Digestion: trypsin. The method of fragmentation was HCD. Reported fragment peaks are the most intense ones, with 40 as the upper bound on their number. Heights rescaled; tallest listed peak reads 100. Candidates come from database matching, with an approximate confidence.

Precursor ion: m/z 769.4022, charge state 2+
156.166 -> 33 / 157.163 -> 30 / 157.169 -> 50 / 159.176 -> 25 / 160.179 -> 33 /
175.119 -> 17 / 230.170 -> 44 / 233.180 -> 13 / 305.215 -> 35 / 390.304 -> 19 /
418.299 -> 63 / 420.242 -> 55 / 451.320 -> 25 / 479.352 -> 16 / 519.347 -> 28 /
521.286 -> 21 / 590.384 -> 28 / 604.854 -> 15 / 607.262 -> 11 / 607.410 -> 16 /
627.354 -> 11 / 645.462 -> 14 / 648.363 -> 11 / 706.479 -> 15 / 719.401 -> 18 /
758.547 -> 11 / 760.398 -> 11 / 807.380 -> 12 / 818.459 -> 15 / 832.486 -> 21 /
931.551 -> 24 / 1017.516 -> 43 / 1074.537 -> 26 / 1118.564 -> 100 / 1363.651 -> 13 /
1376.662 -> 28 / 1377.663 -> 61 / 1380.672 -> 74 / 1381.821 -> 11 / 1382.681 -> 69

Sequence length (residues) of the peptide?
It has 12 residues.

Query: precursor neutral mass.
With 1.00728 as the proton mass, (m/z − 1.00728) × 2 = 1536.790 Da.

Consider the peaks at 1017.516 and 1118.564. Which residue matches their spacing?
The residue matching the gap of 101.048 is threonine (T), residue mass 101.048.

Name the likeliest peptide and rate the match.
(+304.21)-DTPLSLAC(+57.02)SGGR
Confidence: 0.99
Lower-ranked matches: none

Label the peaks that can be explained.
175.119 [y1], 305.215 [whole tag], 420.242 [b1], 521.286 [b2], 607.262 [y6], 760.398 [precursor-H2O++], 807.380 [y8], 818.459 [b5], 931.551 [b6], 1017.516 [y10], 1118.564 [y11]